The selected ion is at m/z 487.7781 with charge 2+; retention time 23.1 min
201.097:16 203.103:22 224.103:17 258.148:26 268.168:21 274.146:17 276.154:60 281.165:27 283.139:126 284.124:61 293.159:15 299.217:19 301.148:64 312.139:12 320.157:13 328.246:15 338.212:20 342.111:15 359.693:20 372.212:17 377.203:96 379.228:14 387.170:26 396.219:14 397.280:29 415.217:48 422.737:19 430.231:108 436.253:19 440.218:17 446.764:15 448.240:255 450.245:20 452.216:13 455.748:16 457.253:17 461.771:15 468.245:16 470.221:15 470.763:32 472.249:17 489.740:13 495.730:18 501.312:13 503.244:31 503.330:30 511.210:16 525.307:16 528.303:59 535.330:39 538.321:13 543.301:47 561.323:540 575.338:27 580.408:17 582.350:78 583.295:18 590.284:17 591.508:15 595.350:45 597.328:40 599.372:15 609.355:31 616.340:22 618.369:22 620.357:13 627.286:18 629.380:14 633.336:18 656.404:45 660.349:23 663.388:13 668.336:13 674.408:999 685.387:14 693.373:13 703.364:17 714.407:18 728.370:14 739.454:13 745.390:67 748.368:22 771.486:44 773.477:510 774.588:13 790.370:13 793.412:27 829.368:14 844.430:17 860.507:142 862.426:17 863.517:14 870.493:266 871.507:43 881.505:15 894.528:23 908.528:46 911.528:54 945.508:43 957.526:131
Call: NSVLLATEK - secure, 99%
PTMs: none
Error: -2.8 ppm
Cleavages seen: 7 of 8
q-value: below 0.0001
Protein's organism: Flavobacterium johnsoniae
Annotated peaks: y2+ +EK 276.154 | y3+ +T 377.203 | y4+ +A 448.240 | y5+ +L 561.323 | y5++ 281.165 | y6+ +L 674.408 | y7+ +V 773.477 | y8+ +S 860.507 | b3+ +NSV 301.148 | y2-H2O+ 258.148 | y4-H2O+ 430.231 | y6-H2O+ 656.404 | b3-H2O+ 283.139 | b3-NH3+ 284.124 | b4-H2O+ 396.219 | int(VLLA) 397.280 | int(LATE) 415.217

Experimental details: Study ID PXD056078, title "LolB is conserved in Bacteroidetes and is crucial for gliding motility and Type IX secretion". The sample under study is from Flavobacterium johnsoniae. The sample was digested using trypsin. Measurements were performed with timsTOF Pro as the instrument.